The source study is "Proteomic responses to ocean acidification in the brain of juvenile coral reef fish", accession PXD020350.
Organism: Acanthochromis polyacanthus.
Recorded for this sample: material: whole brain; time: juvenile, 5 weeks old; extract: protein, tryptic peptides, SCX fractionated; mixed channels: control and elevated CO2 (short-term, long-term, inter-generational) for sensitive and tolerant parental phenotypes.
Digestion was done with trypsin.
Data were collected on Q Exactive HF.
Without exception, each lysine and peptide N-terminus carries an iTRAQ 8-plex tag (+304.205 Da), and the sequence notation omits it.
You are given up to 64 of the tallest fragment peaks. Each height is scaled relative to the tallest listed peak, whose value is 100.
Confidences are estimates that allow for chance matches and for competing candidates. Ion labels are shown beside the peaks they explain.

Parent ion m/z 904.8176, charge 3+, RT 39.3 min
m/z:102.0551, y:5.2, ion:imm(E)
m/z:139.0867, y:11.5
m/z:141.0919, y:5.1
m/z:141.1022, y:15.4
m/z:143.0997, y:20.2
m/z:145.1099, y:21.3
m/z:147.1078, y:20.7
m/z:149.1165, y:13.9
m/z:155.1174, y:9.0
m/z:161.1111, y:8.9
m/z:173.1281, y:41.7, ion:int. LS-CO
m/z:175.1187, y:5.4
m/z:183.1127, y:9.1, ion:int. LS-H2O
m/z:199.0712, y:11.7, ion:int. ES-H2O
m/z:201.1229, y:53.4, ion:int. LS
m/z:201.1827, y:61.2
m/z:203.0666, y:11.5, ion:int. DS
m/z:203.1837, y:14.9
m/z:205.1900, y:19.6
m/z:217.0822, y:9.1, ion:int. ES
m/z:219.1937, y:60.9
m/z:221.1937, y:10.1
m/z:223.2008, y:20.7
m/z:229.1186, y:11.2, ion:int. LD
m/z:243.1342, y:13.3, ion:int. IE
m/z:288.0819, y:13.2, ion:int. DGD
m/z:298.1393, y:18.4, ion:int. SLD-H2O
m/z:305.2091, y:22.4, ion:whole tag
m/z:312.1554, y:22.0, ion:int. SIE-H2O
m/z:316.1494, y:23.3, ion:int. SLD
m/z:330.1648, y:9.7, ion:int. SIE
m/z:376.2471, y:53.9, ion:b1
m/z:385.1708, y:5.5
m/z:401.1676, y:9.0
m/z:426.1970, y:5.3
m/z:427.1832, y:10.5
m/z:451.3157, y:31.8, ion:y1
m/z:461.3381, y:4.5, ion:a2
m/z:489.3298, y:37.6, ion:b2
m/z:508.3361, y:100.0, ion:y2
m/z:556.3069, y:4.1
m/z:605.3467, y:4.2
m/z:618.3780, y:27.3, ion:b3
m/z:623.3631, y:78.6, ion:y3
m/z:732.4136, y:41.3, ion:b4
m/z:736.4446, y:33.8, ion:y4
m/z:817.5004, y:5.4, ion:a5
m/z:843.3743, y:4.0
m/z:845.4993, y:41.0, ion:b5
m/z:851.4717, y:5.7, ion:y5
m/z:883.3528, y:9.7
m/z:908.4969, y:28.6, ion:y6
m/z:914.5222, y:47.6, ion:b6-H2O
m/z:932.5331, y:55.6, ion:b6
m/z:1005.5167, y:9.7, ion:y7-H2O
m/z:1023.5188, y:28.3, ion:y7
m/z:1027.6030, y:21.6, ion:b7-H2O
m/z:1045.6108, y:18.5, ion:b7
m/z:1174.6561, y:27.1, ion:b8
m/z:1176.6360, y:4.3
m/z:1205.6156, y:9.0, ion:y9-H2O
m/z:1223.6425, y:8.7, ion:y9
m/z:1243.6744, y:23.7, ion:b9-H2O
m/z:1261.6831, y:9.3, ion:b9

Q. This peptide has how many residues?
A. Number of residues: 20.

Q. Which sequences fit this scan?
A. AIENLSIESLDSLDGDLN[Deamidated]GK
Estimated confidence: high, 99%